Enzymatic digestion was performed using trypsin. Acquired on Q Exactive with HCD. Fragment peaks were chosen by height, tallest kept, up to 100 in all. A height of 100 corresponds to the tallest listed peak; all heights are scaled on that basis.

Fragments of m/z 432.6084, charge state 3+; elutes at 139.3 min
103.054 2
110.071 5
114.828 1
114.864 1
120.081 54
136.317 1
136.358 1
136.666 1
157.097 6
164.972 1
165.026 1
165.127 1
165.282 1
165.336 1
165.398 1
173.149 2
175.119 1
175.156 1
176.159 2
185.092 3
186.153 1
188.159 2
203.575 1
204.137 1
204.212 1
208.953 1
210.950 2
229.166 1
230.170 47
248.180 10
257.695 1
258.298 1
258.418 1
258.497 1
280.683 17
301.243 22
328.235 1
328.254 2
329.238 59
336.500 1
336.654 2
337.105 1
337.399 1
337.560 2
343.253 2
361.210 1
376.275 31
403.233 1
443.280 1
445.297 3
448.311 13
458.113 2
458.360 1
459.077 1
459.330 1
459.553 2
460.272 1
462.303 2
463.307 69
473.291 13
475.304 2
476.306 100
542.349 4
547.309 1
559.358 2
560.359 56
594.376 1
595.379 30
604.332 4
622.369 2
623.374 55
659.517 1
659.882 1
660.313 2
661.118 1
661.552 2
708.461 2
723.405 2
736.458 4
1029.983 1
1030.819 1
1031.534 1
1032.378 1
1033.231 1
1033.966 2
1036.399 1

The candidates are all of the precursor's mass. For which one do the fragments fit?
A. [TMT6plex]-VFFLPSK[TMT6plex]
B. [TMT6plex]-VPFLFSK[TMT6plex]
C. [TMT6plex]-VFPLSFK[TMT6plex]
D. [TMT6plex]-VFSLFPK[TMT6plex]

A, peptide [TMT6plex]-VFFLPSK[TMT6plex]. b and y ions matched to peaks: 8 for A, 3 for B, 3 for C and 3 for D.

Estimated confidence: 0.98
Peaks accounted for:
120.081: immonium F
157.097: int PS-CO
185.092: int PS
230.170: intact tag
280.683: y3 2+
301.243: a1
329.238: b1
376.275: y1
445.297: y2-H2O
448.311: a2
463.307: y2
476.306: b2
542.349: y3-H2O
560.359: y3
595.379: a3
623.374: b3
708.461: a4
736.458: b4